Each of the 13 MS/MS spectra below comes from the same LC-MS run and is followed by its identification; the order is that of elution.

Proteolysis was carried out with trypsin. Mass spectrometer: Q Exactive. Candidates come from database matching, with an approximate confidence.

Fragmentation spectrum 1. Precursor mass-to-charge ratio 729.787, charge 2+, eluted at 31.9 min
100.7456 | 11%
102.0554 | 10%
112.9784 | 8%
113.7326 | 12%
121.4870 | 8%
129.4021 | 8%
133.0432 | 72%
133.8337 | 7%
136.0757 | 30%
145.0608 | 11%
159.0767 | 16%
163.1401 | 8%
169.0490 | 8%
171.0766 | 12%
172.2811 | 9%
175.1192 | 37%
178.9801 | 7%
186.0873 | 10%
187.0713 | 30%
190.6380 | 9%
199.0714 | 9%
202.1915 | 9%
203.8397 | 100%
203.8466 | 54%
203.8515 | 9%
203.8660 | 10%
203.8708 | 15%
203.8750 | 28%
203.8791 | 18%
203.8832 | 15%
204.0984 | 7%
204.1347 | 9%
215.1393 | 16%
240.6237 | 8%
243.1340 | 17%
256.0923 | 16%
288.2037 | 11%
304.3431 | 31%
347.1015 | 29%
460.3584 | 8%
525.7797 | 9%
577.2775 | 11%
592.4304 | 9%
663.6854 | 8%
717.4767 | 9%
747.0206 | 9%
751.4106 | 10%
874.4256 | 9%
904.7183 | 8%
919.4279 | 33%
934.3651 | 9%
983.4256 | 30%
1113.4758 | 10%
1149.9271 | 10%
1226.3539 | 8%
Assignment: DAC[+57.0215]EGTTM[+15.9949]C[+57.0215]EIR (confident, 99%)
Formula: C54H91N17O24S3; Calculated mass: 1457.5585 Da; Precursor neutral mass: 1457.559 Da
Identified fragments: 102.0554 is imm. E, 133.0432 is imm. C(cam), 159.0767 is a2, 175.1192 is y1, 187.0713 is b2, 288.2037 is y2, 347.1015 is b3, 577.2775 is y4, 919.4279 is y8-64, 983.4256 is y8

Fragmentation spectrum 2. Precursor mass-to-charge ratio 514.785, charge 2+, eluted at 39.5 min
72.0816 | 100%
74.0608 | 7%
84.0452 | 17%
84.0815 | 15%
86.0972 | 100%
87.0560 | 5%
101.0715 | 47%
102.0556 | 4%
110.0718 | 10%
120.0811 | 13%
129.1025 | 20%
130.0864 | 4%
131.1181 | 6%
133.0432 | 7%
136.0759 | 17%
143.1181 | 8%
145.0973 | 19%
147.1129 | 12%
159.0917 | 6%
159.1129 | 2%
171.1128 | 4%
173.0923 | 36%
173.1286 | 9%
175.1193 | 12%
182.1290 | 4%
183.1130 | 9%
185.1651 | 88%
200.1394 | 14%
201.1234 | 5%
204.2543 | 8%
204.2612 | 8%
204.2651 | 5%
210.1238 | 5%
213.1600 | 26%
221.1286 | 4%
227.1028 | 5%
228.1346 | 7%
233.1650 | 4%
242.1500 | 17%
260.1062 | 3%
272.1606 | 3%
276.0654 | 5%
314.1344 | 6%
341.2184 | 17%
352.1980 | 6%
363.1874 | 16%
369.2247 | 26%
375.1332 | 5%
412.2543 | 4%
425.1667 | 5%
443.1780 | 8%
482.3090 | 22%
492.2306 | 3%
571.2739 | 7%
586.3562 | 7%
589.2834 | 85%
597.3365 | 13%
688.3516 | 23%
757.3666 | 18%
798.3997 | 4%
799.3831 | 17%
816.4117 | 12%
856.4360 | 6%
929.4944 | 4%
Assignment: VLQVPESEK (confident, 99%)
Formula: C45H77N11O16; Calculated mass: 1027.5550 Da; Precursor neutral mass: 1027.555 Da
Identified fragments: 72.0816 is imm. V, 84.0452 is imm. E-18, 84.0815 is imm. K-17, 86.0972 is imm. L/I, 101.0715 is imm. Q, 102.0556 is imm. E, 129.1025 is y1-18, 130.0864 is y1-17, 147.1129 is y1, 185.1651 is a2, 200.1394 is internal QV-28, 213.1600 is b2, 227.1028 is internal PE, 228.1346 is internal QV, 242.1500 is internal LQ, 314.1344 is internal PES, 341.2184 is b3, 363.1874 is y3, 443.1780 is internal PESE, 492.2306 is y4, 571.2739 is y5-18, 589.2834 is y5, 688.3516 is y6, 798.3997 is y7-18, 799.3831 is y7-17, 816.4117 is y7, 929.4944 is y8

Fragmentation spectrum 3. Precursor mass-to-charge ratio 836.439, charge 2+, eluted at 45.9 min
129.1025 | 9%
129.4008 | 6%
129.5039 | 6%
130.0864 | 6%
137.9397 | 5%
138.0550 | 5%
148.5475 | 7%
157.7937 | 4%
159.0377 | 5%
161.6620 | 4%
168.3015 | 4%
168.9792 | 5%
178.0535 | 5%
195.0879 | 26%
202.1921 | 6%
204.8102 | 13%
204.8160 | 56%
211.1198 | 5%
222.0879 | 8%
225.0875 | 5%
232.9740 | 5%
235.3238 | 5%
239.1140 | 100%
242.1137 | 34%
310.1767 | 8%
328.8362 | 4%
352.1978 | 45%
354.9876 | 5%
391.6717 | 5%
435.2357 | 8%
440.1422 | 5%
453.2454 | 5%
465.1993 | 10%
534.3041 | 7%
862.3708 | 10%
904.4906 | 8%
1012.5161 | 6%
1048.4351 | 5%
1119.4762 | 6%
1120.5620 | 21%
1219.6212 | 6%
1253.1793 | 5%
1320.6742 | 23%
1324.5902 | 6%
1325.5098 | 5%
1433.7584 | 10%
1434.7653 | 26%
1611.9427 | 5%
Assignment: THLTVTDSTGHVLYK (probable, 90%)
Formula: C74H118N20O24; Calculated mass: 1670.8628 Da; Precursor neutral mass: 1670.863 Da
Identified fragments: 129.1025 is y1-18, 130.0864 is y1-17, 195.0879 is internal GH, 211.1198 is a2, 239.1140 is b2, 310.1767 is y2, 352.1978 is b3, 435.2357 is b4-18, 453.2454 is b4, 534.3041 is b5-18, 904.4906 is y8, 1120.5620 is y10, 1219.6212 is y11, 1320.6742 is y12, 1433.7584 is y13

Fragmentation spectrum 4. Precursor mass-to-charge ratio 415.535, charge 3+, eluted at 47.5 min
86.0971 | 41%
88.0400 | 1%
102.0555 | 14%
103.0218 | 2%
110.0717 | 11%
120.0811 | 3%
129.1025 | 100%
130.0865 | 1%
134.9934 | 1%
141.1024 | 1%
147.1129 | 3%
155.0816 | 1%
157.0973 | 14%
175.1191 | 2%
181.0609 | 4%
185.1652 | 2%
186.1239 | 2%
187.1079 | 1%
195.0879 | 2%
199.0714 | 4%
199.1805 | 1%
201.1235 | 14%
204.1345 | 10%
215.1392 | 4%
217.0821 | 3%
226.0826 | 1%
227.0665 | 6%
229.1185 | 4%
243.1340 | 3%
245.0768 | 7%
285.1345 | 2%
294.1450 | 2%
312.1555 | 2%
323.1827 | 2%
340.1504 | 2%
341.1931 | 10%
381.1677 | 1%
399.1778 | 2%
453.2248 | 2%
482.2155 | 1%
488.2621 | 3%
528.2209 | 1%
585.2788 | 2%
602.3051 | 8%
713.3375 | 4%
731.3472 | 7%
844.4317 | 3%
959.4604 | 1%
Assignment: GVEDLENFHGK (confident, 99%)
Formula: C54H81N15O19; Calculated mass: 1243.5833 Da; Precursor neutral mass: 1243.583 Da
Identified fragments: 86.0971 is imm. L/I, 88.0400 is imm. D, 102.0555 is imm. E, 110.0717 is imm. H, 120.0811 is imm. F, 129.1025 is a2, 130.0865 is y1-17, 147.1129 is y1, 157.0973 is b2, 186.1239 is y2-18, 187.1079 is y2-17, 195.0879 is internal HG, 201.1235 is internal VE-28, 204.1345 is y2, 215.1392 is internal LE-28, 217.0821 is internal ED-28, 227.0665 is internal ED-18, 229.1185 is internal VE, 243.1340 is internal LE, 245.0768 is internal ED, 285.1345 is internal FH, 323.1827 is y3-18, 341.1931 is y3, 399.1778 is internal NFH, 488.2621 is y4, 528.2209 is internal ENFH, 585.2788 is y5-17, 602.3051 is y5, 713.3375 is y6-18, 731.3472 is y6, 844.4317 is y7, 959.4604 is y8

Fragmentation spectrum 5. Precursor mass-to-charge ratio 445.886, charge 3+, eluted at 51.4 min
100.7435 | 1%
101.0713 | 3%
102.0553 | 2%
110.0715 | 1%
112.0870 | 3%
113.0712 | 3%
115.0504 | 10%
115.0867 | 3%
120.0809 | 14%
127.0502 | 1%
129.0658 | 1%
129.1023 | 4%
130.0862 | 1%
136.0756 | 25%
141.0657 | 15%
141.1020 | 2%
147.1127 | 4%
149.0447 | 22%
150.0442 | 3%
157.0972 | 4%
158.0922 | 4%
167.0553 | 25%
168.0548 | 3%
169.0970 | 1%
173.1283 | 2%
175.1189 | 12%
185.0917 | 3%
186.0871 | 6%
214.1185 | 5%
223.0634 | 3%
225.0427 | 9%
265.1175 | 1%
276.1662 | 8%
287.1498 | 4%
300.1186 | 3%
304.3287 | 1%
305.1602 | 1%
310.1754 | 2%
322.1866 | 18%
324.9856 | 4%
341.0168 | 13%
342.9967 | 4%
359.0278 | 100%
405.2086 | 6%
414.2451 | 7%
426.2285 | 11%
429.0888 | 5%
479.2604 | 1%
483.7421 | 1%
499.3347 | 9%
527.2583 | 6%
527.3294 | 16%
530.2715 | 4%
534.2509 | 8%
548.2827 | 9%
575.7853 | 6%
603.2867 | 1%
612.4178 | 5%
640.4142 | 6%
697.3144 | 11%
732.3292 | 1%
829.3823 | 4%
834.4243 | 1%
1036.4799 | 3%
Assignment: GGAPSDFRPEFR (confident, 99%)
Formula: C59H86N18O18; Calculated mass: 1334.6367 Da; Precursor neutral mass: 1334.636 Da
Identified fragments: 102.0553 is imm. E, 112.0870 is imm. R-17, 115.0504 is b2, 120.0809 is imm. F, 158.0922 is a3, 175.1189 is y1, 186.0871 is b3, 300.1186 is internal PSD, 305.1602 is y2-17, 322.1866 is y2, 426.2285 is y6^2, 483.7421 is y7^2, 527.2583 is y8^2, 530.2715 is y4-18, 548.2827 is y4, 575.7853 is y9^2, 603.2867 is internal PSDFR, 834.4243 is y6-17, 1036.4799 is y8-17
Likely also present: RISGLIYEETR, 3+, precursor 446.25. Ions: 276.1662 is y2, 405.2086 is y3, 414.2451 is b4, 527.3294 is b5, 534.2509 is y4, 640.4142 is b6, 697.3144 is y5

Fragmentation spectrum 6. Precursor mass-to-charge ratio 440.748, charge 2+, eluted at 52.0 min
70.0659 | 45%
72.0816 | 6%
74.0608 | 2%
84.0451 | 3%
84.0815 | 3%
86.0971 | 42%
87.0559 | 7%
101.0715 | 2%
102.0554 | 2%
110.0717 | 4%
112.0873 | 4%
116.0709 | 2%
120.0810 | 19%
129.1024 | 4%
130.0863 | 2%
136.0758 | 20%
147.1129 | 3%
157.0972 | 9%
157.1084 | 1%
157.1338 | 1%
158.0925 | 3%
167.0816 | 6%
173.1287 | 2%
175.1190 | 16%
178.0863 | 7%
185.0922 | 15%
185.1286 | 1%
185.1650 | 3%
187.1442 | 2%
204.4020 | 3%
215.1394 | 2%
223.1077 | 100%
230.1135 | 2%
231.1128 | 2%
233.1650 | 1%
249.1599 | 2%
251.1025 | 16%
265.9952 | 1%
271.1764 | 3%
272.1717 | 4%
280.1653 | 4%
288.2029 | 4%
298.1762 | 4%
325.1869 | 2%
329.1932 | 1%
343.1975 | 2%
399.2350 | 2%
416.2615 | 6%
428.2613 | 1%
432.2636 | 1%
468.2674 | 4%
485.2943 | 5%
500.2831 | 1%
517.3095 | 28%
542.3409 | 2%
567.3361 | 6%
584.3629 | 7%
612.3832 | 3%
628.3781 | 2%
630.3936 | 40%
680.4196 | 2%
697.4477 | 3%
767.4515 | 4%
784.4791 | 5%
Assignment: SYLTQLR (confident, 99%)
Formula: C39H65N11O12; Calculated mass: 879.4814 Da; Precursor neutral mass: 879.481 Da
Identified fragments: 74.0608 is imm. T, 84.0451 is imm. Q-17, 86.0971 is imm. L/I, 101.0715 is imm. Q, 112.0873 is imm. R-17, 136.0758 is imm. Y, 157.1084 is y1-18, 158.0925 is y1-17, 175.1190 is y1, 187.1442 is internal LT-28, 215.1394 is internal LT, 223.1077 is a2, 230.1135 is internal TQ, 251.1025 is b2, 271.1764 is y2-17, 288.2029 is y2, 325.1869 is internal LTQ-18, 343.1975 is internal LTQ, 399.2350 is y3-17, 416.2615 is y3, 500.2831 is y4-17, 517.3095 is y4, 612.3832 is y5-18, 630.3936 is y5

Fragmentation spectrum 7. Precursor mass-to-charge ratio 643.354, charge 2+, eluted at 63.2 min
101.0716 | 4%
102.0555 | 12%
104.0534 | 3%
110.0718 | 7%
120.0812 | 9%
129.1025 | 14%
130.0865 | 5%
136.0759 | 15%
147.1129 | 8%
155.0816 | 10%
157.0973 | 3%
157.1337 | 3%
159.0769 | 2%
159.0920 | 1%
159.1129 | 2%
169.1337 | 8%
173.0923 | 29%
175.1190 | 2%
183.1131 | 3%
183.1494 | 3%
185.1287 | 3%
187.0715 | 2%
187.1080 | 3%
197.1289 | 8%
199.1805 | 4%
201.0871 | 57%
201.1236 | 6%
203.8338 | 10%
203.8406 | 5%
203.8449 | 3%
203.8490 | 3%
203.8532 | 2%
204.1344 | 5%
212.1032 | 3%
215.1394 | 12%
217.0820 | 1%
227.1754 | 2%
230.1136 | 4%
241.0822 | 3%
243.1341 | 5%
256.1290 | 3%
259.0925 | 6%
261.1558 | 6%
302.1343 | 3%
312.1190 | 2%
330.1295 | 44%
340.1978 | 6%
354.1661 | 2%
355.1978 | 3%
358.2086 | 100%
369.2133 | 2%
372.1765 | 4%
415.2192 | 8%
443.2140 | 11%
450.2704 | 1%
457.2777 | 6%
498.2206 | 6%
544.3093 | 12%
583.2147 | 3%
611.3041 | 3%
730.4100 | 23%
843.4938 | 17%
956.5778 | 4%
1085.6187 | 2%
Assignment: AEEILSVSVPGGK (confident, 99%)
Formula: C56H96N14O20; Calculated mass: 1284.6925 Da; Precursor neutral mass: 1284.693 Da
Identified fragments: 102.0555 is imm. E, 129.1025 is y1-18, 130.0865 is y1-17, 147.1129 is y1, 155.0816 is internal PG, 169.1337 is internal VP-28, 173.0923 is a2, 183.1131 is internal LS-18, 187.1080 is y2-17, 197.1289 is internal VP, 199.1805 is internal IL-28, 201.0871 is b2, 201.1236 is internal LS, 204.1344 is y2, 212.1032 is internal PGG, 215.1394 is internal EI-28, 227.1754 is internal IL, 241.0822 is internal EE-18, 243.1341 is internal EI, 259.0925 is internal EE, 261.1558 is y3, 302.1343 is a3, 312.1190 is b3-18, 330.1295 is b3, 340.1978 is y4-18, 354.1661 is internal EEI-18, 358.2086 is y4, 372.1765 is internal EEI, 415.2192 is a4, 443.2140 is b4, 457.2777 is y5, 544.3093 is y6, 730.4100 is y8, 843.4938 is y9, 956.5778 is y10, 1085.6187 is y11

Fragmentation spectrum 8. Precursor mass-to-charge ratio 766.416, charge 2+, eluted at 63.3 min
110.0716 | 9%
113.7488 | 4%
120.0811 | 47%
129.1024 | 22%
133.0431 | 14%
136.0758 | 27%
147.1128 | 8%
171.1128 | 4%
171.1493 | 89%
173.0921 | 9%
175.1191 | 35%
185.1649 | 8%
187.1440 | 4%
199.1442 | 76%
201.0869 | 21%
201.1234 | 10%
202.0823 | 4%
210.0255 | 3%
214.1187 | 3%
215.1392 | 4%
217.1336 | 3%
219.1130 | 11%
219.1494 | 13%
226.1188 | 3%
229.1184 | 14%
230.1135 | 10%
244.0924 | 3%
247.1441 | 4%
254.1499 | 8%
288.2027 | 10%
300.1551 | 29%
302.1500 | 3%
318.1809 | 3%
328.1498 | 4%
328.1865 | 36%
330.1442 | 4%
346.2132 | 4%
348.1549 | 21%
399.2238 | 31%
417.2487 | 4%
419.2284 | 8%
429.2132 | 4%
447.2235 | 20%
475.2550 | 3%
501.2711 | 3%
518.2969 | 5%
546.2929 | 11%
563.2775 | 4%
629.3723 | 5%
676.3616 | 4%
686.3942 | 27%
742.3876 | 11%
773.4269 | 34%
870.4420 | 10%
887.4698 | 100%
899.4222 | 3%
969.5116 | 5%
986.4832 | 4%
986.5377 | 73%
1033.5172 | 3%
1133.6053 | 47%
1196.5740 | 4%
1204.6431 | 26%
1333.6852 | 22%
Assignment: VVEAFVNSGGNAVLR (confident, 99%)
Formula: C67H110N20O21; Calculated mass: 1530.8154 Da; Precursor neutral mass: 1530.817 Da
Identified fragments: 120.0811 is imm. F, 171.1128 is internal AV, 171.1493 is a2, 173.0921 is internal EA-28, 175.1191 is y1, 199.1442 is b2, 201.0869 is internal EA, 201.1234 is internal VE-28, 202.0823 is internal NS, 214.1187 is internal VN, 219.1130 is internal AF, 219.1494 is internal FV-28, 229.1184 is internal VE, 247.1441 is internal FV, 288.2027 is y2, 300.1551 is internal VEA, 318.1809 is internal AFV, 328.1865 is b3, 330.1442 is internal EAF-18, 348.1549 is internal EAF, 399.2238 is b4, 447.2235 is internal VEAF, 518.2969 is a5, 546.2929 is b5, 629.3723 is y6, 686.3942 is y7, 773.4269 is y8, 870.4420 is y9-17, 887.4698 is y9, 969.5116 is y10-17, 986.5377 is y10, 1133.6053 is y11, 1204.6431 is y12, 1333.6852 is y13

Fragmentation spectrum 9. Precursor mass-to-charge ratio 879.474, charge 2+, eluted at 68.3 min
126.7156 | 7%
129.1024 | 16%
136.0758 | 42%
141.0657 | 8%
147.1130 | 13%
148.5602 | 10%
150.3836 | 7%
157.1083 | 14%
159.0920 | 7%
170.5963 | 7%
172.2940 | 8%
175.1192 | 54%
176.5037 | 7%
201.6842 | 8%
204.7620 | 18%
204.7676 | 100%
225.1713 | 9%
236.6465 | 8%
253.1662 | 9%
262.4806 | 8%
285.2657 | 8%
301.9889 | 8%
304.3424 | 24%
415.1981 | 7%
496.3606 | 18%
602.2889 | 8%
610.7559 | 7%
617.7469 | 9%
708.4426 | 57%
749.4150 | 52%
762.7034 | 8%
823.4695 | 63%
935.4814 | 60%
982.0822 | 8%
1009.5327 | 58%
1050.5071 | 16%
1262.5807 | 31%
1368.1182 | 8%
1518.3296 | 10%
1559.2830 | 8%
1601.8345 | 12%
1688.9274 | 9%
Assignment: RILLPDDADLSSVTSR (probable, 90%)
Formula: C74H128N22O27; Calculated mass: 1756.9319 Da; Precursor neutral mass: 1756.933 Da
Identified fragments: 157.1083 is y1-18, 175.1192 is y1, 253.1662 is b2-17, 496.3606 is b4, 708.4426 is b6, 749.4150 is y7, 823.4695 is b7, 935.4814 is y9, 1009.5327 is b9, 1050.5071 is y10, 1262.5807 is y12, 1601.8345 is y15

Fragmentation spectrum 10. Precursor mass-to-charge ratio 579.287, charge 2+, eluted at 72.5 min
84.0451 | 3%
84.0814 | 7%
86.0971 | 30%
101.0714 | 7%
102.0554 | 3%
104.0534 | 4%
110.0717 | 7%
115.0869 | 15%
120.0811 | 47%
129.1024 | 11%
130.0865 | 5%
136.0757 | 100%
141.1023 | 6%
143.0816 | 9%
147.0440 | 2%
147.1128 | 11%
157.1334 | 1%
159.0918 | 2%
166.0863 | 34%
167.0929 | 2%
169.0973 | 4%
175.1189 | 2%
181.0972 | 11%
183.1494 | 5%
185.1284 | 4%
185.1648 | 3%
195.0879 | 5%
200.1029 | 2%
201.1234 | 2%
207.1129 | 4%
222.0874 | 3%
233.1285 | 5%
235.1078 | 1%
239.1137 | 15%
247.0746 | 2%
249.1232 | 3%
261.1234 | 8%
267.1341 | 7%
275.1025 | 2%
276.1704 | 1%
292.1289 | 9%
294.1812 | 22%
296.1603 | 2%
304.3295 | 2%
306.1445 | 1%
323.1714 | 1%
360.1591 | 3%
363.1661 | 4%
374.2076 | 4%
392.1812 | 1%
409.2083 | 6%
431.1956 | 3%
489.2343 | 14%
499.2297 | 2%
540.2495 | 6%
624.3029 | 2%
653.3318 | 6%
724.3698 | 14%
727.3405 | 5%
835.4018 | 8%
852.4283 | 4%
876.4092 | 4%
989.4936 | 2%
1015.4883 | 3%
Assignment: AAYQALMDFK (confident, 99%)
Formula: C53H80N12O15S; Calculated mass: 1156.5587 Da; Precursor neutral mass: 1156.559 Da
Identified fragments: 84.0451 is imm. Q-17, 84.0814 is imm. K-17, 86.0971 is imm. L/I, 101.0714 is imm. Q, 104.0534 is imm. M, 115.0869 is a2, 120.0811 is imm. F, 129.1024 is y1-18, 130.0865 is y1-17, 136.0757 is imm. Y, 143.0816 is b2, 147.1128 is y1, 157.1334 is internal AL-28, 185.1284 is internal AL, 200.1029 is internal QA, 207.1129 is internal AY-28, 235.1078 is internal AY, 247.0746 is internal MD, 276.1704 is y2-18, 292.1289 is internal YQ, 294.1812 is y2, 306.1445 is b3, 360.1591 is internal LMD, 363.1661 is internal AYQ, 392.1812 is y3-17, 409.2083 is y3, 431.1956 is internal ALMD, 540.2495 is y4, 653.3318 is y5, 724.3698 is y6, 835.4018 is y7-17, 852.4283 is y7, 1015.4883 is y8

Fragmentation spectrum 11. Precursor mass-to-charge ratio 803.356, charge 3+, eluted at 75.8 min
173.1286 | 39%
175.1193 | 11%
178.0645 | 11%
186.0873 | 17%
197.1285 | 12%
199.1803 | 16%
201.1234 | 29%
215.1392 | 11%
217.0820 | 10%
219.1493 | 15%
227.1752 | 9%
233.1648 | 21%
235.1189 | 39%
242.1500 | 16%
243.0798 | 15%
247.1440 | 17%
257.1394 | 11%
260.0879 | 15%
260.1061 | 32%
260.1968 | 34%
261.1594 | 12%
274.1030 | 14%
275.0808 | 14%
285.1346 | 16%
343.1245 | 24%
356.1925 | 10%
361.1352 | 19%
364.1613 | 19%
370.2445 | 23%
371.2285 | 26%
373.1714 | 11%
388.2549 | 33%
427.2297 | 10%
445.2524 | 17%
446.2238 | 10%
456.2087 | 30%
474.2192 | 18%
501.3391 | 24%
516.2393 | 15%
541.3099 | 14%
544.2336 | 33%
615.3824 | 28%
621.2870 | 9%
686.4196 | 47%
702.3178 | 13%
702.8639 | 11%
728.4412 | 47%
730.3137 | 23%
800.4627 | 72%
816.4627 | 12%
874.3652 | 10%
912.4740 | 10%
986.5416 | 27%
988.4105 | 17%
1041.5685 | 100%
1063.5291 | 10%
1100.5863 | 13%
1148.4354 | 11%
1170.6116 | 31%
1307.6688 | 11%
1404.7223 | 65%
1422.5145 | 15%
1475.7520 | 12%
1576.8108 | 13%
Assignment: VC[+57.0215]FHWGSNC[+57.0215]C[+57.0215]NWNANIQIK (confident, 99%)
Formula: C104H150N32O29S3; Calculated mass: 2407.0409 Da; Precursor neutral mass: 2407.046 Da
Identified fragments: 260.1061 is b2, 260.1968 is y2, 356.1925 is internal NIQ, 370.2445 is y3-18, 371.2285 is y3-17, 388.2549 is y3, 427.2297 is internal ANIQ, 501.3391 is y4, 516.2393 is a4, 544.2336 is b4, 615.3824 is y5, 686.4196 is y6, 702.3178 is y11-17^2, 730.3137 is b5, 800.4627 is y7, 874.3652 is b7, 986.5416 is y8, 988.4105 is b8, 1100.5863 is y9, 1148.4354 is b9, 1422.5145 is b11
Likely also present: ISGDTIFVTAPHEPTDGIIGVNR, 3+, precursor 803.75. Ions: 175.1193 is y1, 201.1234 is b2, 373.1714 is b4, 445.2524 is y4, 474.2192 is b5, 728.4412 is y7, 1041.5685 is y10, 1170.6116 is y11, 1307.6688 is y12, 1404.7223 is y13, 1475.7520 is y14, 1576.8108 is y15

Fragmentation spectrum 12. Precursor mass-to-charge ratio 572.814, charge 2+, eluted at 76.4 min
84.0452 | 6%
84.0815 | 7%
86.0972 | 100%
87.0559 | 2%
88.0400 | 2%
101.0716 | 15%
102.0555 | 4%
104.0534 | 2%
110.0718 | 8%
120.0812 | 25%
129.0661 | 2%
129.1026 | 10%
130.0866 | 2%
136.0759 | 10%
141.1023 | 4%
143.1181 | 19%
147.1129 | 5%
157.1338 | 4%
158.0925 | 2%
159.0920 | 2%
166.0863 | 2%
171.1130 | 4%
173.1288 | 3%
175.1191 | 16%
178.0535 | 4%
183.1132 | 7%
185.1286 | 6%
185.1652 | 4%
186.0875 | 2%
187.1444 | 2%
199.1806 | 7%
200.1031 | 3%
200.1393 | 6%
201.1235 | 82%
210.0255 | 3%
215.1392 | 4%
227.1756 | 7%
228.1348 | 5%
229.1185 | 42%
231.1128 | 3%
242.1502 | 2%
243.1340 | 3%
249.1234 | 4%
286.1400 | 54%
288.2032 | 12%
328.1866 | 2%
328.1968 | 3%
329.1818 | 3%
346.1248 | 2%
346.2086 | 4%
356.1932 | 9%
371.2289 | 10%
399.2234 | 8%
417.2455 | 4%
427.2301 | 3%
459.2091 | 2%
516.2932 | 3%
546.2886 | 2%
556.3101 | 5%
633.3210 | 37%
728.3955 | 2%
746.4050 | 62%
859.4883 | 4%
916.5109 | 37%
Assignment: DLGIISEELR (confident, 99%)
Formula: C49H85N13O18; Calculated mass: 1143.6136 Da; Precursor neutral mass: 1143.613 Da
Identified fragments: 84.0452 is imm. E-18, 86.0972 is imm. L/I, 88.0400 is a1, 102.0555 is imm. E, 143.1181 is internal LG-28, 158.0925 is y1-17, 171.1130 is internal LG, 175.1191 is y1, 199.1806 is internal II-28, 201.1235 is a2, 215.1392 is internal EL-28, 227.1756 is internal II, 229.1185 is b2, 243.1340 is internal EL, 286.1400 is b3, 288.2032 is y2, 346.1248 is internal SEE, 371.2289 is a4, 399.2234 is b4, 417.2455 is y3, 459.2091 is internal ISEE, 546.2886 is y4, 633.3210 is y5, 746.4050 is y6, 859.4883 is y7, 916.5109 is y8

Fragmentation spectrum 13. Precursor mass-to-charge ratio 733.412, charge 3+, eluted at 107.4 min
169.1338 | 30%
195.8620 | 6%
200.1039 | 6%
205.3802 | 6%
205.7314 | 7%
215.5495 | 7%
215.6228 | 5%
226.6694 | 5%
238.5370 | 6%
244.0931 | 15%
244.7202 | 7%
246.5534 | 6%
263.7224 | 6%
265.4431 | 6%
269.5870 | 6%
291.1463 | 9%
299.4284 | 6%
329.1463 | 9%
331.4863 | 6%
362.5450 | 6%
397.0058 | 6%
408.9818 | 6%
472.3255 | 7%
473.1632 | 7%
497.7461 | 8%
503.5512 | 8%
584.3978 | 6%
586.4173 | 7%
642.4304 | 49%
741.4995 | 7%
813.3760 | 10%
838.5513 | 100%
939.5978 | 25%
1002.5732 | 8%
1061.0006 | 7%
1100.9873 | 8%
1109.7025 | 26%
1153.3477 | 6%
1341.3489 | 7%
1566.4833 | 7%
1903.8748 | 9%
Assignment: DQDNVQLYLGLTPVGIAIIR (probable, 90%)
Formula: C99H164N26O30; Calculated mass: 2197.2107 Da; Precursor neutral mass: 2197.214 Da
Identified fragments: 244.0931 is b2, 329.1463 is internal DNV, 472.3255 is y4, 473.1632 is b4, 642.4304 is y6, 741.4995 is y7, 813.3760 is b7, 838.5513 is y8, 939.5978 is y9, 1109.7025 is y11